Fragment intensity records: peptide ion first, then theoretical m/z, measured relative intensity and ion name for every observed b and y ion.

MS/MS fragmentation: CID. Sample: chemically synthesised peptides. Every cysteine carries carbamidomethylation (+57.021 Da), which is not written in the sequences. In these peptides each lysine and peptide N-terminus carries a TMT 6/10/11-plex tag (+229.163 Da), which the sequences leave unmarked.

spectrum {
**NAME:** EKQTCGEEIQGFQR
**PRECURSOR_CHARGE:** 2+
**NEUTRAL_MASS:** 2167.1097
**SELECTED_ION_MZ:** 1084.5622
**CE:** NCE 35
         m/e          I %   Annotation
     359.213           11           b1
     450.246            4           y3
     507.267           18           y4
     635.326           15           y5
     646.339           17        b7 2+
     710.861           37        b8 2+
     716.471           30           b2
     748.410           68           y6
     767.403           17        b9 2+
     831.432           35       b10 2+
     844.529           37           b3
     859.943           31       b11 2+
     877.453           65           y7
     905.459          100       y13 2+
     933.477           34       b12 2+
     945.577           13           b4
     997.506           69       b13 2+
    1006.495           94           y8
    1063.517           41           y9
    1105.608            9           b5
    1162.629           16           b6
    1223.547           26          y10
    1291.672           53           b7
    1324.595           41          y11
    1420.714           72           b8
    1452.654           22          y12
    1533.798           25           b9
    1661.857           30          b10
    1718.878            8          b11
    1809.911           19          y13
    1865.947            7          b12
    1994.005           28          b13
}

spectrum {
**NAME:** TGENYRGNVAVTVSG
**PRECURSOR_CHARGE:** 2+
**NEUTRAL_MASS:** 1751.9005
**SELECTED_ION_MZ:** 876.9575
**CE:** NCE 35
         m/e          I %   Annotation
     331.218            1           b1
     388.239            1           b2
     517.282           10           b3
     561.281            7        b8 2+
     561.799            2       y11 2+
     610.815            7        b9 2+
     618.820           14       y12 2+
     631.325            5           b4
     632.361           10           y7
     646.333           42       b10 2+
     683.341            4       y13 2+
     695.867           64       b11 2+
     711.852            2       y14 2+
     746.404          100           y8
     794.388            5           b5
     795.925           78       b13 2+
     803.426            5           y9
     839.442           85       b14 2+
     950.489            6           b6
    1121.554            2           b8
    1122.590            4          y11
    1220.622            4           b9
    1236.633            7          y12
    1291.659            6          b10
    1390.728            7          b11
    1422.697            5          y14
    1491.775            2          b12
}

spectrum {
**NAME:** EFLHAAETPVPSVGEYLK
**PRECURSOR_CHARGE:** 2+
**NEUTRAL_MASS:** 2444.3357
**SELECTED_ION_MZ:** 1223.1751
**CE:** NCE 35
         m/e          I %   Annotation
     359.213            4           b1
     376.276           34           y1
     489.360           20           y2
     506.281           20           b2
     619.365           29           b3
     652.423           16           y3
     659.384            3       y10 2+
     662.859            1       b10 2+
     709.908            2       y11 2+
     711.385            1       b11 2+
     754.901            3       b12 2+
     756.424           64           b4
     774.430            2       y12 2+
     781.466            4           y4
     804.435            1       b13 2+
     809.948            2       y13 2+
     827.461           35           b5
     832.946           48       b14 2+
     838.487           28           y5
     845.467            8       y14 2+
     897.467           11       b15 2+
     898.498           28           b6
     913.996           16       y15 2+
     937.556           31           y6
     970.538            2       y16 2+
     978.999           22       b16 2+
    1024.588            5           y7
    1027.541           51           b7
    1035.541           14       b17 2+
    1044.072            8       y17 2+
    1121.640          100           y8
    1128.589           26           b8
    1225.641            1           b9
    1317.762           73          y10
    1324.710           35          b10
    1418.809           41          y11
    1421.763            2          b11
    1547.852           16          y12
    1607.863            7          b13
    1618.889           19          y13
    1689.926           50          y14
    1793.927            3          b15
    1826.985            9          y15
    1956.990            5          b16
}

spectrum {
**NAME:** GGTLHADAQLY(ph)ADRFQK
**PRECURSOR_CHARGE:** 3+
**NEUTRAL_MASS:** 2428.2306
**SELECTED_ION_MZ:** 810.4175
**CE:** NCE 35
         m/e          I %   Annotation
     287.192            4           b1
     326.205            1        y3 2+
     344.213            3           b2
     348.206            4        b5 2+
     376.276           21           y1
     383.724            5        b6 2+
     404.256           62        y4 2+
     441.238           15        b7 2+
     445.261           10           b3
     461.769            4        y5 2+
     476.756            9        b8 2+
     497.288           10        y6 2+
     504.334           12           y2
     540.785           16        b9 2+
     558.345           22           b4
     597.327            8       b10 2+
     618.802           12        y7 2+
     651.403           22           y3
     675.344           11        y8 2+
     695.404           23           b5
     718.842           15       b11 2+
     739.374            5        y9 2+
     766.441           45           b6
     774.892          100       y10 2+
     832.406           17       y11 2+
     867.924           26       y12 2+
     881.468           99           b7
     889.925            8       b14 2+
     922.531            5           y5
     936.454           18       y13 2+
     952.505           11           b8
     963.459           11       b15 2+
     993.568           18           y6
    1027.488           19       b16 2+
    1043.520            8       y15 2+
    1072.030            5       y16 2+
    1080.564           13           b9
    1193.648            3          b10
    1236.598            3           y7
    1349.682            2           y8
    1436.677            1          b11
    1507.714            1          b12
    1548.777            3          y10
    1622.741           10          b13
    1663.804            1          y11
}

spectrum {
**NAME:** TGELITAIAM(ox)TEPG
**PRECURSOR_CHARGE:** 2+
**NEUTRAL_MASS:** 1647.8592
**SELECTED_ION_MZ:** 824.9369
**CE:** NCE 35
         m/e          I %   Annotation
     302.135            5           y3
     517.282            2           b3
     550.218           17           y5
     621.255           14           y6
     630.366            7           b4
     734.339           12           y7
     743.450           29           b5
     805.376            5           y8
     844.498            7           b6
     906.424            5           y9
     915.535           19           b7
    1028.619           69           b8
    1099.656           19           b9
    1246.691            7          b10
    1347.739            5          b11
    1476.782          100          b12
}